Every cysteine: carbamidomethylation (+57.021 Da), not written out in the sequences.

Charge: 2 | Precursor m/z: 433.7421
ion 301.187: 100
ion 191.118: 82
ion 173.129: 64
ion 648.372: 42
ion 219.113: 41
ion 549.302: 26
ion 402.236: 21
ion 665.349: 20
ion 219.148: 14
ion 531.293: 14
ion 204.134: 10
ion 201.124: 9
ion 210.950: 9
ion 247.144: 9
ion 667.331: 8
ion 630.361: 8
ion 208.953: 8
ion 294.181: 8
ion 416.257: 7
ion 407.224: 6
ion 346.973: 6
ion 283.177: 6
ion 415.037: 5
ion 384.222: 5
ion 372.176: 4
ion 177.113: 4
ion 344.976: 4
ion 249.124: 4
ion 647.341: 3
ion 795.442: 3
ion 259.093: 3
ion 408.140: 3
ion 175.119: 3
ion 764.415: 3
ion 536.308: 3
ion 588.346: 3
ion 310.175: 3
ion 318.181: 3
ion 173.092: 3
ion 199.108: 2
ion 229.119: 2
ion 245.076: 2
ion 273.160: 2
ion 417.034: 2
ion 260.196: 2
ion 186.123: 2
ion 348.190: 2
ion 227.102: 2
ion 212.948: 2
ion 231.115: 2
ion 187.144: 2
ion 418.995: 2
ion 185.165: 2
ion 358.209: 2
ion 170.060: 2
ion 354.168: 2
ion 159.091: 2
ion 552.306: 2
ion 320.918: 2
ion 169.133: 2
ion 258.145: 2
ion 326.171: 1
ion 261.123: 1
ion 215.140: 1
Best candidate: AFVFTPGK (99%)
Elemental formula: C43H63N9O10 | Mass error: -0.2 ppm | Cleavages seen: 6 of 7 | Organism: Aquifex aeolicus | Neutral mass: 865.470 Da | Residues the ladder does not order: G7-K8
Interpreted peaks:
301.187  y3
191.118  a2
648.372  y6
219.113  b2
549.302  y5
402.236  y4
219.148  int FV-CO
531.293  y5-H2O
204.134  y2
247.144  int FV
630.361  y6-H2O
283.177  y3-H2O
384.222  y4-H2O
249.124  int FT
795.442  y7
318.181  b3
199.108  int TP
186.123  y2-H2O
348.190  int VFT
231.115  int FT-H2O

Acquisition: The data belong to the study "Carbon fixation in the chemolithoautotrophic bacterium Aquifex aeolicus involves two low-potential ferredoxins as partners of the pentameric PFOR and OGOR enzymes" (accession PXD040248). The specimen is from Aquifex aeolicus. Proteins were proteolysed with trypsin. Fragmentation by HCD; spectra measured on Q Exactive.